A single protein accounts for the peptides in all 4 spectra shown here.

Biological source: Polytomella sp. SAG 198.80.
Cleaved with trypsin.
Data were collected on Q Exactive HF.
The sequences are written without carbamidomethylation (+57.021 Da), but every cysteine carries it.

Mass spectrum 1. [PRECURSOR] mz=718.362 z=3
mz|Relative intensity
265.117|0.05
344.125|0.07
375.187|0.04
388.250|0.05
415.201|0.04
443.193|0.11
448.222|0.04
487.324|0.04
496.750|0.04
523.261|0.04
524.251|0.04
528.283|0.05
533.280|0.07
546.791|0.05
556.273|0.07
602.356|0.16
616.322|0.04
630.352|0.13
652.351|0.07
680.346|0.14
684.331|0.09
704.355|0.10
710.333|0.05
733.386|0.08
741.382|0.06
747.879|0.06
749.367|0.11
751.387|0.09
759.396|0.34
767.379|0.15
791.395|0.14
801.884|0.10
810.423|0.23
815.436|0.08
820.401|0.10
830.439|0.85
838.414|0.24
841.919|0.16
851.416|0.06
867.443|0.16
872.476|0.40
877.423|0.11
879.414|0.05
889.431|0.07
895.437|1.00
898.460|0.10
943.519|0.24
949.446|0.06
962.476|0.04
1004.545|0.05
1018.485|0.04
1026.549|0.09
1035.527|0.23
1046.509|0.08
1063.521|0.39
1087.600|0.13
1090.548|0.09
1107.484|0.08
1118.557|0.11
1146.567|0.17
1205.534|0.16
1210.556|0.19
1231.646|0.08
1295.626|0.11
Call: RVYNFSAGPAM[Oxidation]LPMDVLQK
Match probability: 99%
Fragment ions: 895.44 b8, 830.44 y7, 1063.52 b10, 943.52 y8, 838.41 b7, 1035.53 a10, 810.42 a7, 1210.56 b11, 1146.57 b11-CH4SO, 867.44 a8, 767.38 b6, 680.35 b5, 877.42 b8-H2O, 749.37 b6-H2O, 443.19 internal PMDV, 820.40 b7-H2O, 684.33 internal PMDVLQ, 1090.55 y9, 733.39 y6, 1046.51 b10-NH3, 556.27 internal PMDVL, 533.28 b4, 344.13 internal PMD, 652.35 a5, 949.45 y17++, 388.25 y3, 496.75 b9++, 523.26 b10-H2O++, 448.22 b8++, 375.19 b6-H2O++, 487.32 y4

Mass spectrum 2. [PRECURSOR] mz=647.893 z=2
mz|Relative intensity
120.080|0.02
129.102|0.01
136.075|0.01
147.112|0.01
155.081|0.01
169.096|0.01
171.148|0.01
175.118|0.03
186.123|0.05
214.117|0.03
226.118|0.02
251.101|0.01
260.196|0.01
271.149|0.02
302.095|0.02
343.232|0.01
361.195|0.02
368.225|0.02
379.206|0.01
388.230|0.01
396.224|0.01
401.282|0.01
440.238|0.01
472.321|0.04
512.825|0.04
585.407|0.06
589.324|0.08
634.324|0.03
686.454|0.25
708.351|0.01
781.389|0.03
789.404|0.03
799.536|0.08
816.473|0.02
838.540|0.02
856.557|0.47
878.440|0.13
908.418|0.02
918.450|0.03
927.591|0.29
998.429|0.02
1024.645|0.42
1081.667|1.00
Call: NVGPAGLTIAIIR
Match probability: 99%
Fragment ions: 1081.67 y11, 856.56 y8, 1024.65 y10, 927.59 y9, 686.45 y6, 799.54 y7, 585.41 y5, 186.12 a2, 472.32 y4, 512.83 y10++, 214.12 b2, 175.12 y1, 226.12 internal GPA, 838.54 y8-H2O, 169.10 internal PA, 155.08 internal GP, 401.28 y3

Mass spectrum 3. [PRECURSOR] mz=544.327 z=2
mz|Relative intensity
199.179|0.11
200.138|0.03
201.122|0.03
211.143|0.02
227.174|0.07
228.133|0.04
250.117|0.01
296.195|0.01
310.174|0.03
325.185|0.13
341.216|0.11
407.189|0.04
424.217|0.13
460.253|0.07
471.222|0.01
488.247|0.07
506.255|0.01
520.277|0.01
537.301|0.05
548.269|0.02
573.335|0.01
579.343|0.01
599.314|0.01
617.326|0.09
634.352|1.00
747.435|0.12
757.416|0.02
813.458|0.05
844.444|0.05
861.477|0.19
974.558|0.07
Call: LLNIPLNYK
Match probability: 99%
Fragment ions: 634.35 y5, 861.48 y7, 325.19 internal NIP, 424.22 y3, 747.44 y6, 199.18 a2, 341.22 b3, 617.33 y5-NH3, 488.25 internal PLNY, 974.56 y8, 227.17 b2, 844.44 y7-NH3, 537.30 y4, 407.19 y3-NH3, 228.13 internal LN, 200.14 internal LN-CO, 310.17 y2, 211.14 internal IP, 520.28 y4-NH3

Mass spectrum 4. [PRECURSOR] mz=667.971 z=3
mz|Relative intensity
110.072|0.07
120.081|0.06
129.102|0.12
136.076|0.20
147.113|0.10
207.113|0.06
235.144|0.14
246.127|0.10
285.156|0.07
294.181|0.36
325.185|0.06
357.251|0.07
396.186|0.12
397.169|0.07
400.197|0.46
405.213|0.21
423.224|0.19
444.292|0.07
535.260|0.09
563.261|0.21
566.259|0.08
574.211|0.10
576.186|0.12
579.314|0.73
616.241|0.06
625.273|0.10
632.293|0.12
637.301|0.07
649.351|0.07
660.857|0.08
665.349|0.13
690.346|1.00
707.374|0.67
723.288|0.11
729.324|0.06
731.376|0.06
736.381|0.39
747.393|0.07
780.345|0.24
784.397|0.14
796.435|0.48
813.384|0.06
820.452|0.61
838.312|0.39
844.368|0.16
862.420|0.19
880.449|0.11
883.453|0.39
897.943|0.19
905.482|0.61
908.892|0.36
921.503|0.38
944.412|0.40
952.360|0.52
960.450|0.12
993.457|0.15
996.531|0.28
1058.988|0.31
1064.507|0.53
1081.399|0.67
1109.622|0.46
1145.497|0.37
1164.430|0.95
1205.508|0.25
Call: YVHYCDNETIQGVEFK
Match probability: 99%
Fragment ions: 690.35 y6-NH3, 1164.43 b9-H2O, 579.31 y5, 707.37 y6, 1081.40 b8, 820.45 y7, 952.36 b7, 400.20 b3, 838.31 b6, 921.50 y8, 294.18 y2, 405.21 y3-H2O, 563.26 b4, 136.08 imm(Y), 423.22 y3, 235.14 a2, 576.19 internal HYCD, 129.10 y1-H2O, 723.29 b5, 147.11 y1, 285.16 internal QGV, 110.07 imm(H), 120.08 imm(F)

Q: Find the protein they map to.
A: Phosphoserine aminotransferase (PPAR00522_LOCUS22059, A0A7S0VRF6, Polytomella parva).

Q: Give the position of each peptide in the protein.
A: RVYNFSAGPAMLPMDVLQK (37-55), LLNIPLNYK (94-102), YVHYCDNETIQGVEFK (175-190), NVGPAGLTIAIIR (227-239).

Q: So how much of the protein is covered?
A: The coverage comes to 57 of 392 residues, or 15%.